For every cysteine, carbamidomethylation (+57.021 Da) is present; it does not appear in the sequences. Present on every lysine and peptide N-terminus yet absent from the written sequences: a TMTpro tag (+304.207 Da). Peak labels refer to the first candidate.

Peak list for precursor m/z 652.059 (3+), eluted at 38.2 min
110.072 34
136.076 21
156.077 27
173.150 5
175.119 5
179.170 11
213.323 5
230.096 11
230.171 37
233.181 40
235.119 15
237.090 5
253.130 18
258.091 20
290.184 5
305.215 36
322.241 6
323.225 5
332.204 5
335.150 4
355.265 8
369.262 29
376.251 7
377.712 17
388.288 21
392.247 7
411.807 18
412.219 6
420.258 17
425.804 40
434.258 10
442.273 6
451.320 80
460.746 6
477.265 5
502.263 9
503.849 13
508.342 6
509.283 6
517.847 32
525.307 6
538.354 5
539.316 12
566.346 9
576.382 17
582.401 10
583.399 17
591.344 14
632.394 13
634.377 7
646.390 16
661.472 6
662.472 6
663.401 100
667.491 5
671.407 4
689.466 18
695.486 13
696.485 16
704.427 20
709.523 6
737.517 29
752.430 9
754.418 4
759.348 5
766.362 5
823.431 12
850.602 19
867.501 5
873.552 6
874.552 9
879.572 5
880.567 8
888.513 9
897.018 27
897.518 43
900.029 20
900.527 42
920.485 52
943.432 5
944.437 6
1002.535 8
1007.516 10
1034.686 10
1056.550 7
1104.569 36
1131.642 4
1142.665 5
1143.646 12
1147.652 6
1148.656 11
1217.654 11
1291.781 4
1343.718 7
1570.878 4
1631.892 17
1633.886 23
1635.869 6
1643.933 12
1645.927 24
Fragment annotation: 451.320 (y1), 566.346 (y2), 663.401 (y3), 332.204 (y3^2+), 823.431 (y4), 412.219 (y4^2+), 920.485 (y5), 460.746 (y5^2+), 1007.516 (y6), 1104.569 (y7), 1217.654 (y8), 737.517 (b1), 369.262 (b1^2+), 850.602 (b2), 425.804 (b2^2+), 1034.686 (b4), 517.847 (b4^2+), 1291.781 (b6), 646.390 (b6^2+), 752.430 (b8^2+), 709.523 (a1), 305.215 (whole tag)
Match: KLPSPCPDK
Est. probability: 99%
Elemental formula: C69[13C]21H151N15[15N]6O23S
Intensity explained: 37%

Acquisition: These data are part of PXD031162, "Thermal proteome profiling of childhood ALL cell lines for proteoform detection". The sample was taken from Homo sapiens. Thermal proteome profiling of 20 childhood B cell precursor acute lymphoblastic leukemia cell lines was used to detect functional proteoform groups from peptide melting curves and to link proteoform thermal stability to drug sensitivity. Each TMTpro 16-plex set combines eight heating temperatures (41–63 °C) of two cell lines and was deeply fractionated by HiRIEF before LC-MS/MS. Recorded for this sample: material: cells; health: childhood B cell precursor acute lymphoblastic leukemia; extract: soluble protein after heat treatment; fraction: 55. The digestion used trypsin. Instrument = Q Exactive HF; fragmentation = HCD.